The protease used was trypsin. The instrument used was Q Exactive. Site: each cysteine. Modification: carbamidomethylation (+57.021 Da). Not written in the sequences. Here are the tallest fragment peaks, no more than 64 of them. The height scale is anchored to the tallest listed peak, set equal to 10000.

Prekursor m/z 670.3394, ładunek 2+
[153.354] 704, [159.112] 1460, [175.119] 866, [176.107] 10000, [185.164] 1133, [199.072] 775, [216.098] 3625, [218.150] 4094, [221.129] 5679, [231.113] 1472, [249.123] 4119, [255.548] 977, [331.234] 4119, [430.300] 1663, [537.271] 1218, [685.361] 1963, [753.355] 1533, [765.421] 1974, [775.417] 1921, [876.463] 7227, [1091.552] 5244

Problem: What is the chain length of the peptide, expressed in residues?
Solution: The peptide is 12 residues long.

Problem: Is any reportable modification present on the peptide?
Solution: No modification to report.

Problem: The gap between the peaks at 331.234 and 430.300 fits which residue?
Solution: The residue matching the gap of 99.066 is valine (V), residue mass 99.068.

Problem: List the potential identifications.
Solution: FTSQTDTEVIAK (almost certain)

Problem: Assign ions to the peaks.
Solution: y2 (218.150), y3 (331.234), y4 (430.300), y7 (775.417), y8 (876.463), y10 (1091.552), b2 (249.123), y10-H2O^2+ (537.271), b2-H2O (231.113), a2 (221.129), internal-SQ (216.098)